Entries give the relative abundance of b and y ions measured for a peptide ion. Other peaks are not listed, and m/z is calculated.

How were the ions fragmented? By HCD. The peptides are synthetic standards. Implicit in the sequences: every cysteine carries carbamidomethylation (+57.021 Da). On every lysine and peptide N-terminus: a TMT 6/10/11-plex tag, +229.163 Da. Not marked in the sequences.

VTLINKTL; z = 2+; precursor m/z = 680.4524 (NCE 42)
329.239 | 859 (b1) / 430.286 | 999 (b2) / 543.370 | 889 (b3) / 564.381 | 160 (b6 2+) / 590.407 | 290 (y3) /
614.905 | 110 (b7 2+) / 656.454 | 470 (b4) / 704.450 | 549 (y4) / 770.497 | 260 (b5) / 817.534 | 340 (y5) /
930.619 | 170 (y6) / 1031.666 | 320 (y7)

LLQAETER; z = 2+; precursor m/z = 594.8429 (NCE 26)
175.119 | 999 (y1) / 343.254 | 310 (b1) / 405.209 | 320 (y3) / 456.338 | 200 (b2) / 584.397 | 280 (b3) /
605.289 | 120 (y5) / 655.434 | 170 (b4) / 733.348 | 150 (y6) / 784.477 | 500 (b5) / 846.432 | 410 (y7) /
885.524 | 130 (b6) / 1014.567 | 599 (b7)

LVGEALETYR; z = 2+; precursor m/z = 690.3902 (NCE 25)
175.119 | 350 (y1) / 338.182 | 80 (y2) / 343.254 | 999 (b1) / 439.230 | 789 (y3) / 442.323 | 669 (b2) /
499.344 | 50 (b3) / 628.387 | 360 (b4) / 699.424 | 110 (b5) / 752.394 | 220 (y6) / 812.508 | 100 (b6) /
881.436 | 30 (y7) / 938.458 | 220 (y8) / 941.551 | 250 (b7) / 1037.526 | 210 (y9) / 1042.598 | 70 (b8)

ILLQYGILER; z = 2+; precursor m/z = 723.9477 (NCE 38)
175.119 | 999 (y1) / 304.162 | 70 (y2) / 343.254 | 929 (b1) / 417.246 | 70 (y3) / 456.338 | 589 (b2) /
530.330 | 30 (y4) / 569.422 | 360 (b3) / 587.351 | 130 (y5) / 697.481 | 430 (b4) / 750.414 | 160 (y6) /
860.544 | 110 (b5) / 878.473 | 170 (y7) / 917.566 | 390 (b6) / 991.557 | 270 (y8) / 1030.650 | 190 (b7) /
1104.641 | 440 (y9) / 1143.734 | 60 (b8) / 1272.776 | 80 (b9)

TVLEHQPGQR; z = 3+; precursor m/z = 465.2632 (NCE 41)
175.119 | 789 (y1) / 229.130 | 50 (y4 2+) / 331.218 | 340 (b1) / 360.199 | 140 (y3) / 405.240 | 60 (b5 2+) /
430.286 | 679 (b2) / 457.252 | 999 (y4) / 532.286 | 110 (y9 2+) / 543.370 | 669 (b3) / 585.310 | 120 (y5) /
672.413 | 969 (b4) / 809.472 | 70 (b5)